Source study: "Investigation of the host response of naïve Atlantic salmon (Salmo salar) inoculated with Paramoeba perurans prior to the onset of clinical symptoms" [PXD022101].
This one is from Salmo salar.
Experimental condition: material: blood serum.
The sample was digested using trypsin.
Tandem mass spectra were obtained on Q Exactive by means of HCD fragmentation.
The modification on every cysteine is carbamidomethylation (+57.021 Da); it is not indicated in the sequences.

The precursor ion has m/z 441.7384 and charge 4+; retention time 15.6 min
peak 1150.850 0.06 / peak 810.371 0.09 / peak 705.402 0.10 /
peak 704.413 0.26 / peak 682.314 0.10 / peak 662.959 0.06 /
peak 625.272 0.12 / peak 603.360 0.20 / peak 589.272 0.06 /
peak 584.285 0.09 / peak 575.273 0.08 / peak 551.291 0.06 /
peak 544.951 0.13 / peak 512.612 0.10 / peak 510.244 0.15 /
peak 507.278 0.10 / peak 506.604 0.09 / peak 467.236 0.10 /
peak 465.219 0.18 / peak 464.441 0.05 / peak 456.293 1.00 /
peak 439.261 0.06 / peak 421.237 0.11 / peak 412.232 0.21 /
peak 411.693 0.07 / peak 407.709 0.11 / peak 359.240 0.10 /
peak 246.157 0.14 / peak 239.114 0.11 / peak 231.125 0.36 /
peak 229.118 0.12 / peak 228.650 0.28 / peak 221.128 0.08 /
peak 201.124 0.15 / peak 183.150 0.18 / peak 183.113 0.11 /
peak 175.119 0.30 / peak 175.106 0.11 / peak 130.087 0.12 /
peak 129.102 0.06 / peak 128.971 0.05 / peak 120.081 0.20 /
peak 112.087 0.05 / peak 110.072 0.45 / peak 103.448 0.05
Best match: LDTHRDGKHTFPIAR
Confidence in the match: firm
Mods: none
Molecular formula: C77H122N26O22
Calculated monoisotopic mass: 1762.9227 Da
Error: +1.0 ppm
Share of listed intensity explained: 59%
Backbone bonds with an ion: 8 of 14
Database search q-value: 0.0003
Protein: Hemopexin (hpxb, A0A1S3MVQ2)
Residues: 279-293
Precursor neutral mass: 1762.924 Da
Order taken from the database: L1-D2, T3-K8
Fragment matches:
| m/z | ion |
|---|---|
| 110.072 | imm(H) |
| 112.087 | imm(R-NH3) |
| 120.081 | imm(F) |
| 175.119 | y1 |
| 201.124 | a2 |
| 228.650 | y4++ |
| 229.118 | b2 |
| 239.114 | internal-TH |
| 246.157 | y2 |
| 359.240 | y3 |
| 412.232 | y7-H2O++ |
| 421.237 | y7++ |
| 439.261 | y4-NH3 |
| 456.293 | y4 |
| 510.244 | internal-DTHR |
| 512.612 | y13+++ |
| 603.360 | y5 |
| 704.413 | y6 |